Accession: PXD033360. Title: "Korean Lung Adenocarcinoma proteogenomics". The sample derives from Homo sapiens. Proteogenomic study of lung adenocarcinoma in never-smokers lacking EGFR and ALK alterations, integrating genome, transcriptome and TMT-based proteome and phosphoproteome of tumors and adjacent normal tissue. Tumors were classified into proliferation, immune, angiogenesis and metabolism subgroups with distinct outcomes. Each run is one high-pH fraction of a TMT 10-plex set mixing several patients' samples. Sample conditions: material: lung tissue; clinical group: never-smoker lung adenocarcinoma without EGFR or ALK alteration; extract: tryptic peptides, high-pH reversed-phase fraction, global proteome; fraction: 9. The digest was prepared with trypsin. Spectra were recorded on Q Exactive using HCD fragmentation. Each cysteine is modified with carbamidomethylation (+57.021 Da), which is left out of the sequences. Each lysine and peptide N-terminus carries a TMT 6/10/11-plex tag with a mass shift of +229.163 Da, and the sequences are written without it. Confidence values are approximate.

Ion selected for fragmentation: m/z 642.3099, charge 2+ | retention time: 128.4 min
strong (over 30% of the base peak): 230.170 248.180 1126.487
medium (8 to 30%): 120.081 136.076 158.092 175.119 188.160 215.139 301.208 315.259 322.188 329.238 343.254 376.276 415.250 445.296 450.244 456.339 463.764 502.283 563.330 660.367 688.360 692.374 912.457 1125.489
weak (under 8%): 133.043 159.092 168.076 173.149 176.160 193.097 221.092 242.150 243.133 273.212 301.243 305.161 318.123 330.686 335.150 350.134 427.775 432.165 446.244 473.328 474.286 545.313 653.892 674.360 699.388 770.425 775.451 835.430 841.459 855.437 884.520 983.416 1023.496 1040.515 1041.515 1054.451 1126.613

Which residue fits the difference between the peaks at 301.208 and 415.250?
Measured gap 114.042 versus residue mass 114.043: a match to asparagine (N).

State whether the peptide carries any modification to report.
No, nothing to report.

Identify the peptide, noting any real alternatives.
#1 ANSWFNCR (99%)

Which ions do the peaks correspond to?
175.119: y1 | 335.150: y2 | 983.416: y7 | 301.208: b1 | 415.250: b2 | 502.283: b3 | 688.360: b4 | 835.430: b5 | 158.092: y1-NH3 | 318.123: y2-NH3 | 432.165: y3-NH3 | 273.212: a1 | 474.286: a3 | 660.367: a4 | 120.081: imm(F) | 133.043: imm(C(cam)) | 159.092: imm(W) | 230.170: whole tag